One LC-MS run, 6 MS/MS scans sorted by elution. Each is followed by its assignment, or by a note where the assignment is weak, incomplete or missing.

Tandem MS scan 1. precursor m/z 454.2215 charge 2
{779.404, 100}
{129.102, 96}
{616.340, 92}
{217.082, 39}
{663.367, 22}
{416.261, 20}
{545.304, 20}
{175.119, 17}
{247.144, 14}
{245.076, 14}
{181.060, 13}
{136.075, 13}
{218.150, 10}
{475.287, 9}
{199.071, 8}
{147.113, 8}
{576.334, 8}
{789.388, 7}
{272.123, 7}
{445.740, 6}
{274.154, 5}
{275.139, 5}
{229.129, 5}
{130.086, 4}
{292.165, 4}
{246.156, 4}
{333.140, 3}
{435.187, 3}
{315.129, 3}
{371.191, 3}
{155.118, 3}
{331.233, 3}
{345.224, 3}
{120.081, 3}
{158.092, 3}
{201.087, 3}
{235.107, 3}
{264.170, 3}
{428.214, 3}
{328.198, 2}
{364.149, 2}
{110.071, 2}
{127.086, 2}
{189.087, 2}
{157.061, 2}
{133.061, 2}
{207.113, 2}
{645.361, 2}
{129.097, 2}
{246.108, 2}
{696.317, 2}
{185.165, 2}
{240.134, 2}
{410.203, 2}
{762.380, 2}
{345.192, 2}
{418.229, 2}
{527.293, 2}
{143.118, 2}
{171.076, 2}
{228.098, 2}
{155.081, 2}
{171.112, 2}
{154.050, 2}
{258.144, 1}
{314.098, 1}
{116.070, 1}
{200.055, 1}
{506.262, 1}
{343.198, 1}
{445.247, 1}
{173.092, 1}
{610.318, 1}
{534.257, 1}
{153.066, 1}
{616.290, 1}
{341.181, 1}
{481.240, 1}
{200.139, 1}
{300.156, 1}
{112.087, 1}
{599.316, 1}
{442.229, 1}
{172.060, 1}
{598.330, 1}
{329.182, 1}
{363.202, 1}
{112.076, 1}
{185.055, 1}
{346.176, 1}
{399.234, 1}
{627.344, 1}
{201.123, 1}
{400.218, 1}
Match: DESTGSIAK, almost certain
PTMs: none | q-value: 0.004
Ions assigned:
129.102	y_1-H2O
130.086	y_1-NH3
147.113	y_1
200.139	y_2-H2O
201.123	y_2-NH3
217.082	a_2
218.150	y_2
245.076	b_2
314.098	b_3-H2O
331.233	y_3
475.287	y_5
576.334	y_6
645.361	y_7-H2O
663.367	y_7

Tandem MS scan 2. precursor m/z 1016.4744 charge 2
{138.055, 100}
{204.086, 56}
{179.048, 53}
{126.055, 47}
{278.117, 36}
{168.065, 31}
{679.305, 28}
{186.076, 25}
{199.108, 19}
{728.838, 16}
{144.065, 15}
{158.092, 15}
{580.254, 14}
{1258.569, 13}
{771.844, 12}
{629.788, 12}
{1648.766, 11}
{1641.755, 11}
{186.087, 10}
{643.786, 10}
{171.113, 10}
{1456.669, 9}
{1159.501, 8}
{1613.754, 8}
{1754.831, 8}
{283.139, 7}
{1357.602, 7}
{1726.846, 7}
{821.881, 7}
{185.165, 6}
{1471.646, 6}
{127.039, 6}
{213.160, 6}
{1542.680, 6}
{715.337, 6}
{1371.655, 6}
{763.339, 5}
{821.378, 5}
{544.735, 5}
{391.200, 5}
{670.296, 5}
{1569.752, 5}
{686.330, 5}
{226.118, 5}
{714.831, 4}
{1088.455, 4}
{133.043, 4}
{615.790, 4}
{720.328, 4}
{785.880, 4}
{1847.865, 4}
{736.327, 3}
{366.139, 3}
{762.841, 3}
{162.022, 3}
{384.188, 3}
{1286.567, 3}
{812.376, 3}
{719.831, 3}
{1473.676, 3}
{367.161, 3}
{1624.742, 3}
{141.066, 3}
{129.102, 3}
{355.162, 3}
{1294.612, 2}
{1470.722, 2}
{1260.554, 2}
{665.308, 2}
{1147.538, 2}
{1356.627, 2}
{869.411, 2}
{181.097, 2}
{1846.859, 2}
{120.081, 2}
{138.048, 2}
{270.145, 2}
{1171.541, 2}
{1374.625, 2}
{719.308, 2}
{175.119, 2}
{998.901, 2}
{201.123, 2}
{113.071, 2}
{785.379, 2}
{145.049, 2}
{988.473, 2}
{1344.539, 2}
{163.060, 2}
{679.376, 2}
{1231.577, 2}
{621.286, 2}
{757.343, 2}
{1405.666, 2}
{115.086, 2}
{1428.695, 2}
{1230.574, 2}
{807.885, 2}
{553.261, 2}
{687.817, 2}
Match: NAPTPQEFREGEDAVIVC(cam), almost certain
PTMs: carbamidomethylation on C18 | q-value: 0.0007
Ions assigned:
120.081	imm(F)
133.043	imm(C(cam))
158.092	a_2
179.048	y_1
186.087	b_2
270.145	internal APT
278.117	y_2
283.139	b_3
355.162	internal PQE
367.161	b_4-NH3
384.188	b_4
391.200	y_3
553.261	internal PTPQE
670.296	b_12-NH3^2+
720.328	b_7-H2O
736.327	b_13^2+
762.841	b_14-H2O^2+
763.339	b_14-H2O^2+ isotope
771.844	b_14^2+
812.376	b_15-H2O^2+
821.378	b_15^2+
821.881	b_15^2+ isotope
869.411	b_16-NH3^2+
1147.538	y_10
1294.612	y_11
1356.627	b_12
1471.646	b_13
1542.680	b_14
1613.754	a_15
1641.755	b_15
1648.766	y_14
1726.846	a_16
1754.831	b_16
1846.859	y_16
1847.865	y_16 isotope

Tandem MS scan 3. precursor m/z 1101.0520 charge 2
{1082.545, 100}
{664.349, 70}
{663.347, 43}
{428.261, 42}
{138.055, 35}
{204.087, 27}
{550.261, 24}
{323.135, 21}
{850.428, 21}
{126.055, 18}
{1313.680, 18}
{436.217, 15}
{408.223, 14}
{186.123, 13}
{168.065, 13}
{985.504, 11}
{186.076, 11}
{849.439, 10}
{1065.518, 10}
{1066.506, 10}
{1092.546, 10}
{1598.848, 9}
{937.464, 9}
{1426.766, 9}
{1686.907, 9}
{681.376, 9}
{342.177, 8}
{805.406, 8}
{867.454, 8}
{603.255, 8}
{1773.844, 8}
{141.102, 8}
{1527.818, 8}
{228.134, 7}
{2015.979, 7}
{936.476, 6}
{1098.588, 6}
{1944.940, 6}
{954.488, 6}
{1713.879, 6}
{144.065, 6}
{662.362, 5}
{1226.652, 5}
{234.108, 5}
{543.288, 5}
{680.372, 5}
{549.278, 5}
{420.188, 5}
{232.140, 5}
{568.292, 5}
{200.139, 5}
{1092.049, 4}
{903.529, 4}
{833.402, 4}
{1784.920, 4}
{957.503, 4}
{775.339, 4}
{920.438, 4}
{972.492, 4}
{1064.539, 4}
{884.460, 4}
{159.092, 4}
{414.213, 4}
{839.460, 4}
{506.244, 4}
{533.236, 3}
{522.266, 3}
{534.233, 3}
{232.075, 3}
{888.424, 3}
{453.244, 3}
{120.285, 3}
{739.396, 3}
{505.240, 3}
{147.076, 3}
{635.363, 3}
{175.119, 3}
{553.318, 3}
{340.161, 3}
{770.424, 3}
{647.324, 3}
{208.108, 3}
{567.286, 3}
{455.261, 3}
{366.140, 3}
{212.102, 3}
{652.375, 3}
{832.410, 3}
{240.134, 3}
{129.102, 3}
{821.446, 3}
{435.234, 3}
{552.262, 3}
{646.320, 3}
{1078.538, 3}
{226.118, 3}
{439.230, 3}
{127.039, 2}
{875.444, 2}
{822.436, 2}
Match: (cam)-KAC(cam)ADATLSQITNNIDPVGR, about even; alternatively K(cam)AC(cam)ADATLSQITNNIDPVGR, about even
Ions assigned, taking the likeliest candidate:
175.119	y_1
186.123	b_1
232.140	y_2
240.134	b_2-NH3
342.177	internal NNI
428.261	y_4
543.288	y_5
552.262	b_10^2+
603.255	b_5
775.339	b_7
884.460	y_8
888.424	b_8
985.504	y_9
1092.049	p-H2O^2+
1092.546	p-NH3^2+
1098.588	y_10
1226.652	y_11
1313.680	y_12
1426.766	y_13
1527.818	y_14
1598.848	y_15
1713.879	y_16
1773.844	b_16
1784.920	y_17
1944.940	y_18
2015.979	y_19

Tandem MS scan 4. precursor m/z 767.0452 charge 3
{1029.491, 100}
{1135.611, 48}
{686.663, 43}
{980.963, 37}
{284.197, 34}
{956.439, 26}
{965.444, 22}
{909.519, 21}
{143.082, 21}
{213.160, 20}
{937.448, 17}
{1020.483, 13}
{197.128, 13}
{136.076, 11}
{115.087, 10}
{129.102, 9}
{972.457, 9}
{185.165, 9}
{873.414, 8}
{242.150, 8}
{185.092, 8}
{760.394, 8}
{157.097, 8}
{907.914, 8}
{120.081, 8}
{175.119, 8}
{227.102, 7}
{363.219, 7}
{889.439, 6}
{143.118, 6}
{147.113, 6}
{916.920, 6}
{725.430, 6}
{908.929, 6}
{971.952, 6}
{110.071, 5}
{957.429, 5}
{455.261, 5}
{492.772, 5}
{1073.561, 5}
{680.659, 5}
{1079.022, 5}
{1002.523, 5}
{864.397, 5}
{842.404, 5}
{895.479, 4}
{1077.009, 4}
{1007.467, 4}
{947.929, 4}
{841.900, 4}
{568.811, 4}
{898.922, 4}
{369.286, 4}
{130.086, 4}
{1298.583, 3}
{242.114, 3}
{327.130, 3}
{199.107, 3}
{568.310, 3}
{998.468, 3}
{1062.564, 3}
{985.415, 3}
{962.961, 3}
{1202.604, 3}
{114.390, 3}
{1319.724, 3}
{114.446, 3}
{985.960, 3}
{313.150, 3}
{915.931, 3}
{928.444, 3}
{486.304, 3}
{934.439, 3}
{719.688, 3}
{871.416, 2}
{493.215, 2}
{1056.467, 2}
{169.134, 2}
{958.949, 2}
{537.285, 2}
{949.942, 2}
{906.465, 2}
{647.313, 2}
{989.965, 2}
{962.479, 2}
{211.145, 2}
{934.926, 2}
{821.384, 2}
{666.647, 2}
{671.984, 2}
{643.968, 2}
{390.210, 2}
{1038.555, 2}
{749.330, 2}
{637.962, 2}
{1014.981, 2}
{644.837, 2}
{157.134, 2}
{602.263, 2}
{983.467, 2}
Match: AAVPSGASTGIYEALELRDNDK, carrying a sodium ion in place of a proton (+21.982 Da) at an undetermined site, highly likely
Ions assigned:
115.087	a_2
129.102	y_1-H2O
130.086	y_1-NH3
136.076	imm(Y)
143.082	b_2
147.113	y_1
242.114	internal PSG
242.150	b_3
313.150	internal PSGA
537.285	y_9^2+
647.313	y_5
686.663	y_19^3+
719.688	y_20^3+
760.394	y_6
821.384	y_14-NH3^2+
873.414	y_15^2+
889.439	y_7
908.929	y_16^2+
928.444	y_17-H2O^2+
937.448	y_17^2+
962.479	b_19^2+
971.952	y_18-H2O^2+
972.457	y_18-NH3^2+
980.963	y_18^2+
1002.523	y_8
1020.483	y_19-H2O^2+
1029.491	y_19^2+
1073.561	y_9
1077.009	b_21^2+
1079.022	y_20^2+

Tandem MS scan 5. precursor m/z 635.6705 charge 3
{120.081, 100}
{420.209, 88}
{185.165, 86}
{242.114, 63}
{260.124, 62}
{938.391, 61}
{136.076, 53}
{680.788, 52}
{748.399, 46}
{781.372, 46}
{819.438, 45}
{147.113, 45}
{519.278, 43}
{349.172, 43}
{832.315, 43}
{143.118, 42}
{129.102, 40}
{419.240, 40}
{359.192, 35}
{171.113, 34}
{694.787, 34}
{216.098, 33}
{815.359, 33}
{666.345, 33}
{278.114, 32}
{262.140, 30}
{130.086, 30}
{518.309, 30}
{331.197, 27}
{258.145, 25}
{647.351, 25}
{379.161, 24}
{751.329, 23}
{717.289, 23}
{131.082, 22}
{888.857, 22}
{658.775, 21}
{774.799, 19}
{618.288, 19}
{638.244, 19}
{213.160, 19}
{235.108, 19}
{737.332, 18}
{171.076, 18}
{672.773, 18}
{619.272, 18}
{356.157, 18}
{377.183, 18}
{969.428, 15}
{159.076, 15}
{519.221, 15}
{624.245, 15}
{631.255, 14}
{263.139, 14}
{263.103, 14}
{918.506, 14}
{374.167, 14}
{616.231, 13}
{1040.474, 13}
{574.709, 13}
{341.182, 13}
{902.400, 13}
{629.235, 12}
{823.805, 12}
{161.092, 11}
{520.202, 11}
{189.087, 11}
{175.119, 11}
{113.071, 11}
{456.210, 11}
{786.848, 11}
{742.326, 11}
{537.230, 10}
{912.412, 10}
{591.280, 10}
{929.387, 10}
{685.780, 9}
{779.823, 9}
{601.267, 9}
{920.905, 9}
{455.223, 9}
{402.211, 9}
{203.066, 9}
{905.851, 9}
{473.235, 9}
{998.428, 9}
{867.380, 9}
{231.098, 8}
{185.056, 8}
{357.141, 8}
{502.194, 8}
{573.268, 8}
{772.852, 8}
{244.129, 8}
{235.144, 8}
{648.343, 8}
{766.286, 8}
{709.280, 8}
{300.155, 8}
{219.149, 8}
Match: GLLGELTSSEVATEVPFR, highly likely
PTMs: none | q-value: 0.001
Ions assigned:
120.081	imm(F)
143.118	a_2
171.113	b_2
175.119	y_1
402.211	y_3-NH3
419.240	y_3
518.309	y_4
647.351	y_5
748.399	y_6
819.438	y_7
918.506	y_8

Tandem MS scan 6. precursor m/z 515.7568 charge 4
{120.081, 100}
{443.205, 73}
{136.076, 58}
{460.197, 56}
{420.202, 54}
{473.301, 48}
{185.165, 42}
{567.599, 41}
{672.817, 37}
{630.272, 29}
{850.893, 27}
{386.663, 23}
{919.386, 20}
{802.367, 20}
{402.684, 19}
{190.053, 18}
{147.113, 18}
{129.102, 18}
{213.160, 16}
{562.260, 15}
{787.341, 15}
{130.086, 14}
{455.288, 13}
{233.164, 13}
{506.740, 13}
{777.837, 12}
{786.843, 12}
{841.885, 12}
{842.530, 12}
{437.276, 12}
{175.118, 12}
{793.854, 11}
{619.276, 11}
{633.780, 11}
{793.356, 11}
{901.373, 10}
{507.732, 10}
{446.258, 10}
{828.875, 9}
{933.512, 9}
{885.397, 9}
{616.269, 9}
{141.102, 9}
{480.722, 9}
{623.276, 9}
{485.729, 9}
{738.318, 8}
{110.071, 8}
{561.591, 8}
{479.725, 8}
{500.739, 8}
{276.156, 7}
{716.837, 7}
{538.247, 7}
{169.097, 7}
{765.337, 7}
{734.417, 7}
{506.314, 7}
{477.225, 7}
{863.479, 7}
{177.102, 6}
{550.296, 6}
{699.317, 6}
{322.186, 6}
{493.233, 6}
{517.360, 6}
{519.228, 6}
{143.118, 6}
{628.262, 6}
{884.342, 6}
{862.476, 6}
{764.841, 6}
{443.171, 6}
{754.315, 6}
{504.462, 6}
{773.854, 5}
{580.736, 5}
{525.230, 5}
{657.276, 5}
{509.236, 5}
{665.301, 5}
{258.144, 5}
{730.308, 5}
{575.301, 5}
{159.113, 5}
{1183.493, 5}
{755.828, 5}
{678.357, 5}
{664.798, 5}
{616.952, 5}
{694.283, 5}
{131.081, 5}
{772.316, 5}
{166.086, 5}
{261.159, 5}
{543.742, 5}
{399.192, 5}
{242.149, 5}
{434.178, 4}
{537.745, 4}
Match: VLFPGNSTQYNILEGLEK and a calcium ion in place of two protons (+37.947 Da), position not fixed by the fragments, highly likely
Ions assigned:
120.081	imm(F)
129.102	y_1-H2O
130.086	y_1-NH3
136.076	imm(Y)
147.113	y_1
185.165	a_2
213.160	b_2
258.144	y_2-H2O
276.156	y_2
446.258	y_4
664.798	y_11-NH3^2+
665.301	y_11-NH3^2+ isotope
716.837	y_12^2+
764.841	y_13-H2O^2+
765.337	y_13-NH3^2+
773.854	y_13^2+
793.356	y_14-H2O^2+
793.854	y_14-NH3^2+
802.367	y_14^2+
841.885	y_15-H2O^2+
850.893	y_15^2+

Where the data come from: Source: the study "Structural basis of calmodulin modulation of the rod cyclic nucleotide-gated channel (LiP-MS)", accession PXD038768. organism=Bos taurus. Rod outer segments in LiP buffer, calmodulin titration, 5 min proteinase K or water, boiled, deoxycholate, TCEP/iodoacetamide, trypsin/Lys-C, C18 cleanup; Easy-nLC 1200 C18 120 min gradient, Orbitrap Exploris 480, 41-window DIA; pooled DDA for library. Conditions of this sample: material: rod outer segment membranes. The proteins were cleaved with trypsin. Setup: Orbitrap Exploris 480, HCD.